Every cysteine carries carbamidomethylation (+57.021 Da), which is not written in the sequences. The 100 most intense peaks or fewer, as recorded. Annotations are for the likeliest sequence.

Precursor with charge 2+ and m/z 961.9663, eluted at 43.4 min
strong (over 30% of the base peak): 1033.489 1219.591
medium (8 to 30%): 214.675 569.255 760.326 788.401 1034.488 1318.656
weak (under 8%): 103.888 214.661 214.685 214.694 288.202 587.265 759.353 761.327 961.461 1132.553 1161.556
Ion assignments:
y11: 1033.489
y12: 1132.553
y13: 1219.591
y14: 1318.656
b6-H2O: 587.265
y11 isotope: 1034.488
Sequences that fit: {"TSSESIVSVPASSTSGSPSR": "tentative"}
Observed mass: 1921.918 Da

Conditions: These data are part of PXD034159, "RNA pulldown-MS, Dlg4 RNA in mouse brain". The sample was prepared from Mus musculus. Peptides were produced with trypsin as the protease. Instrument | Q Exactive HF.